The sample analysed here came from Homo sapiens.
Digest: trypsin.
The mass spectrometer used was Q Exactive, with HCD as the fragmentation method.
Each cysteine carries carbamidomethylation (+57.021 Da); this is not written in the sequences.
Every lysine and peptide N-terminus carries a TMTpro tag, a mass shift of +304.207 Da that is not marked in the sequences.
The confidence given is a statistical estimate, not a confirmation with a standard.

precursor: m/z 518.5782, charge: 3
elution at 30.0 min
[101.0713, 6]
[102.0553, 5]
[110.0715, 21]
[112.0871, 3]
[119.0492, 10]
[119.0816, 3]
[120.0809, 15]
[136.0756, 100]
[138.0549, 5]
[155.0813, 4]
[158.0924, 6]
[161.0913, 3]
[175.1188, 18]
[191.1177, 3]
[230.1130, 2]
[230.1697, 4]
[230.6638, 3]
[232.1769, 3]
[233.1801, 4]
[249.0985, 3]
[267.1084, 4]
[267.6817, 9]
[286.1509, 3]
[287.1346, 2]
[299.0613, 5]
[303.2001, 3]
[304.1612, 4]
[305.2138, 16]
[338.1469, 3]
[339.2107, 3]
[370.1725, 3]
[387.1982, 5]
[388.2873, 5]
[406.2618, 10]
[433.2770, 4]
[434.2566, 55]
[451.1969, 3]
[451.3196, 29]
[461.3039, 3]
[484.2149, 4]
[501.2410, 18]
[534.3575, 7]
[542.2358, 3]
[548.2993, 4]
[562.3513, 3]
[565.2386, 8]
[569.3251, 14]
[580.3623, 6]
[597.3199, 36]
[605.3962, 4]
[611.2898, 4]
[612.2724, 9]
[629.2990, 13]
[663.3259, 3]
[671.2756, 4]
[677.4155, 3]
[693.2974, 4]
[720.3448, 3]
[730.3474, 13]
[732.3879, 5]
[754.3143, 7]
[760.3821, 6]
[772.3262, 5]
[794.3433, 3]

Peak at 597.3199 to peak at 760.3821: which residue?
Between the peaks lies a gap of 163.0622, matching tyrosine (Y), for which the residue mass is 163.0633.

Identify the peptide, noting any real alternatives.
EYYTQNM(+15.99)ER (prob. 99%)

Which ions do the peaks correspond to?
y_1 175.12 | y_2 304.16 | y_3 451.20 | y_4 565.24 | y_5 693.30 | y_6 794.34 | b_1 434.26 | b_2 597.32 | b_3 760.38 | y_1-NH3 158.09 | y_2-H2O 286.15 | y_2-NH3 287.13 | y_3-CH4SO 387.20 | y_4-CH4SO 501.24 | y_5-CH4SO 629.30 | y_5-H2O^2+ 338.15 | y_6-CH4SO 730.35 | a_1 406.26 | a_2 569.33 | a_3 732.39 | TQ internal 230.11 | Imm-Q 101.07 | Imm-E 102.06 | Imm-R-NH3 112.09 | Imm-Y 136.08 | intact tag 305.21

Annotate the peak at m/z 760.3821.
What appears at m/z 760.3821 is b_3, namely the first 3 residues (EYY), charge 1+.